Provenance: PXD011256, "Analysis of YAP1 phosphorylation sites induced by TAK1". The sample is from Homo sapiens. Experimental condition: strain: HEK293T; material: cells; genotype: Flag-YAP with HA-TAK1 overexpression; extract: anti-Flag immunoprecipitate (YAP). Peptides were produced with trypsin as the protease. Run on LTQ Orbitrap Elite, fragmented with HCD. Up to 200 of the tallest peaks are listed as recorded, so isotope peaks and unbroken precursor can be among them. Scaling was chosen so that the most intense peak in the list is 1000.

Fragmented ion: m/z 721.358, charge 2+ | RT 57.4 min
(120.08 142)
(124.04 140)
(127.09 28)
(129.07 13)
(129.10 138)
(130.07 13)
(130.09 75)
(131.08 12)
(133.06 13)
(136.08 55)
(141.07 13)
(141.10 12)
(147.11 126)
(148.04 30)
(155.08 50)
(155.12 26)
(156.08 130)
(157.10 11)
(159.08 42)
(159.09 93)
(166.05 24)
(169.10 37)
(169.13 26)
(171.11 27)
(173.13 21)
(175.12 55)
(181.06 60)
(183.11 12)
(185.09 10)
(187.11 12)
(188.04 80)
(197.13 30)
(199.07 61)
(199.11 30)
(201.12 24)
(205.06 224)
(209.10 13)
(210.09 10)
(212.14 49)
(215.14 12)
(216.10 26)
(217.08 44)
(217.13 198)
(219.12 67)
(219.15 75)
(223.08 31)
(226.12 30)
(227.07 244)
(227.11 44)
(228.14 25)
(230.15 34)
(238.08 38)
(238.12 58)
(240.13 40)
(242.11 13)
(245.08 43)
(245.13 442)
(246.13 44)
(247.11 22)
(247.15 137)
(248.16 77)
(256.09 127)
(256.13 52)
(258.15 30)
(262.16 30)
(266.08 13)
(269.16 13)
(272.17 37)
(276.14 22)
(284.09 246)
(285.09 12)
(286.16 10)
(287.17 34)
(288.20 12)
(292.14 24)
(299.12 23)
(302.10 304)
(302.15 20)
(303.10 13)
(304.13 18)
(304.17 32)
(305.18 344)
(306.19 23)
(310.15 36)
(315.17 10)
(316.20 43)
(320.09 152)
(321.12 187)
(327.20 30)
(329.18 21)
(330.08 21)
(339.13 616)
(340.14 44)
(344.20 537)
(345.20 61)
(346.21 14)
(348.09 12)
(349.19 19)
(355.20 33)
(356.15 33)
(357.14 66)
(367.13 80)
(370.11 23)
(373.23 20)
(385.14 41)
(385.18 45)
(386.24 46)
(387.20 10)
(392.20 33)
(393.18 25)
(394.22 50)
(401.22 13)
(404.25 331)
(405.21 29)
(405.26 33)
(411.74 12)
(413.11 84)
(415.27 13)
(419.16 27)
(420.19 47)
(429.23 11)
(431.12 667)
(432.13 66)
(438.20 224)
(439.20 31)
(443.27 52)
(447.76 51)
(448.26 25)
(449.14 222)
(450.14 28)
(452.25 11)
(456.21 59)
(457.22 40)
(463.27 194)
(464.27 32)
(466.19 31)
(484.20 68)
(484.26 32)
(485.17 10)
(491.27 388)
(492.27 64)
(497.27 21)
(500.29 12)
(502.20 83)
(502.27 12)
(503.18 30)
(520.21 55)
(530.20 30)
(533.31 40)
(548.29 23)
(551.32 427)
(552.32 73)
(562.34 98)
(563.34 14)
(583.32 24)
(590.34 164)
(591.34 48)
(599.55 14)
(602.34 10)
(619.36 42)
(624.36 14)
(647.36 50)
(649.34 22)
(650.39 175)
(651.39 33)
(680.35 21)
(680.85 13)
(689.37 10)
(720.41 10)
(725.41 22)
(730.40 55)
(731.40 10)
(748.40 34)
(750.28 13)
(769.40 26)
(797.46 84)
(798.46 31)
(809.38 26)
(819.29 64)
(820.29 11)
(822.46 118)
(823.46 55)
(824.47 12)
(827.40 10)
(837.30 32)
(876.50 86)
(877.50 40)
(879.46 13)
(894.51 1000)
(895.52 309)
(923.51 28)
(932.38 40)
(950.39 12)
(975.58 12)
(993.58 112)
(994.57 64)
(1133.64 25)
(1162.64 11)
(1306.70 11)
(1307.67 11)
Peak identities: 120.08 Imm-F, 129.10 y1-18, 130.09 y1-17, 131.08 int GT-28, 141.07 int GT-18, 147.11 y1, 157.10 int VG, 159.08 int GT, 169.13 int VP-28, 197.13 int VP, 205.06 int GM[+15.9949], 217.08 a2, 217.13 int PF-28, 219.12 int M[+15.9949]V-28, 219.15 int FV-28, 227.07 b2-18, 230.15 y2-18, 240.13 int VGT-18, 245.08 b2, 245.13 int PF, 246.13 int PF isotope, 247.11 int M[+15.9949]V, 247.15 int FV, 248.16 y2, 258.15 int VGT, 284.09 b3-18, 285.09 b3-18 isotope, 287.17 y3-18, 302.10 b3, 303.10 b3 isotope, 304.13 int GM[+15.9949]V, 304.17 int FVG, 305.18 y3, 306.19 y3 isotope, 320.09 int DGM[+15.9949], 344.20 int VPF, 345.20 int VPF isotope, 346.21 int VFV, 385.14 b4-64, 386.24 y4-18, 394.22 int FVF, 404.25 y4, 405.21 int FVGT, 405.26 y4 isotope, 419.16 int DGM[+15.9949]V, 431.12 b4-18, 432.13 b4-18 isotope, 443.27 int VPFV, 447.76 y8^2+, 448.26 y8^2+ isotope, 449.14 b4, 450.14 b4 isotope, 491.27 int PFVF, 492.27 int PFVF isotope, 530.20 b5-18, 533.31 y5-18, 551.32 y5, 552.32 y5 isotope, 590.34 int PFVFV, 591.34 int PFVFV isotope, 647.36 int PFVFVG, 650.39 y6, 651.39 y6 isotope, 797.46 y7, 798.46 y7 isotope, 827.40 b8-64, 876.50 y8-18, 877.50 y8-18 isotope, 894.51 y8, 895.52 y8 isotope, 993.58 y9, 1133.64 y11-64
Candidate: EDGM[+15.9949]VPFVFVGTK
How sure: 99%
Could also be: -
Cleavages seen: 11 of 12 | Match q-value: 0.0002 | Order not shown by the fragments: E1-D2